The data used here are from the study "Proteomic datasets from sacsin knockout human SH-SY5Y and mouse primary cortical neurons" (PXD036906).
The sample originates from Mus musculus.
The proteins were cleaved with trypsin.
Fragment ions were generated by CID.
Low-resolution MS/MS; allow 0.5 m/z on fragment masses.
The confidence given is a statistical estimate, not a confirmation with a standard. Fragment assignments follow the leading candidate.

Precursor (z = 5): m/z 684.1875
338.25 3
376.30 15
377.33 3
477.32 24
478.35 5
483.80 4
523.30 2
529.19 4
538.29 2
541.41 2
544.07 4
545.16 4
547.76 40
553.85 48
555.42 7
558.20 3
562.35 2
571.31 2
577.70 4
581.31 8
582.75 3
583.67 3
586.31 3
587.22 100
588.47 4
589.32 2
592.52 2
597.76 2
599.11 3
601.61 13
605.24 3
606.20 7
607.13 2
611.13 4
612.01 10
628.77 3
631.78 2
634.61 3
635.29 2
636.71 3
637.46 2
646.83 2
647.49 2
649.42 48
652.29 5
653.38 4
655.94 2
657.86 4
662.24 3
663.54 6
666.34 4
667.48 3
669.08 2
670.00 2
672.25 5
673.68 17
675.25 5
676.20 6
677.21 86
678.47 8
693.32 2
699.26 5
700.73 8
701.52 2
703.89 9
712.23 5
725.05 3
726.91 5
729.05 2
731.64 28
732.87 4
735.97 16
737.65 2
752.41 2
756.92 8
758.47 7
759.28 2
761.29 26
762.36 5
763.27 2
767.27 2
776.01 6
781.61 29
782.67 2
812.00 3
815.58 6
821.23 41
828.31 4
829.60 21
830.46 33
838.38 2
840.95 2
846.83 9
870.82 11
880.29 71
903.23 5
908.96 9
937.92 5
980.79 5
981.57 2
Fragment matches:
y(1) +K[TMT6plex]	376.30
y(2) +T	477.32
y(11)^2+	830.46
y(11)^3+	553.85
b(6)^2+	601.61
b(11)^2+	880.29
b(16)^3+	846.83
b(18)^3+ +AD	908.96
b(3)-H2O	829.60
y(10)^2+ or b(14)^3+	781.61
b(17)^3+ or b(11)-H2O^2+	870.82
y(1) isotope	377.33
y(2) isotope	478.35
Possible identities: {"[TMT6plex]-K[TMT6plex]PYQLIAQDNEPEK[TMT6plex]PVADSETK[TMT6plex]": 0.99}
Mods: a TMT 6/10/11-plex tag on the N-terminus, a TMT 6/10/11-plex tag on K1, a TMT 6/10/11-plex tag on K14 and a TMT 6/10/11-plex tag on K22; Chemical formula: C141[13C]16H254N32[15N]4O47; Calculated mass: 3415.9010 Da; Precursor mass error: +0.0 ppm; Share of listed intensity explained: 30%; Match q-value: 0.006; Protein's organism: Mus musculus; Neutral mass: 3415.901 Da